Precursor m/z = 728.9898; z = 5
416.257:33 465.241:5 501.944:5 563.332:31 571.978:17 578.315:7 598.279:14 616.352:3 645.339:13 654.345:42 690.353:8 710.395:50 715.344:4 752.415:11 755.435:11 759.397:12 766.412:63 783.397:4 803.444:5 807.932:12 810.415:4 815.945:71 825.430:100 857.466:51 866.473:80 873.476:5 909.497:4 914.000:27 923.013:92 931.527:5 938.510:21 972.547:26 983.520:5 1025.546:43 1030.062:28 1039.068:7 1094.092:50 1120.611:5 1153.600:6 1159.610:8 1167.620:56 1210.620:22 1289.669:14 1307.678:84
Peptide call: GIFRTDKIKDEDIVTLVDQFPGQSIDFFGALR
Match confidence: confident, 99%
Alternatives: none in contention
Modified residues: none | Monoisotopic mass: 3639.8937 Da | Mass error: +5.2 ppm | Explained intensity: 88% | Cleavages seen: 18 of 31 | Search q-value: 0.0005 | Residues the ladder does not order: G1-D6, K7-I8, K9-I13, G29-R32
Peak annotations:
y4: 416.257
y5: 563.332
y12-H2O^2: 645.339
y12^2: 654.345
b6: 690.353
y6: 710.395
b13^2: 766.412
y14-NH3^2: 783.397
b14^2: 815.945
y7: 825.430
b15-H2O^2: 857.466
b15^2: 866.473
b16-H2O^2: 914.000
b16^2: 923.013
b8: 931.527
y8: 938.510
b17^2: 972.547
y9: 1025.546
b18^2: 1030.062
b19^2: 1094.092
y10: 1153.600
b20^2: 1167.620
y11: 1210.620
y12-H2O: 1289.669
y12: 1307.678

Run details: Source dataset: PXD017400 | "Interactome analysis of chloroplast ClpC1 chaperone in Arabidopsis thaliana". Sample from Arabidopsis thaliana. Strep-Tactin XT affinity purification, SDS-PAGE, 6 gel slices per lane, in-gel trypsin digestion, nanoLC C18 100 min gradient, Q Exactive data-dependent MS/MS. The proteins were cleaved with trypsin. Instrument used: Q Exactive.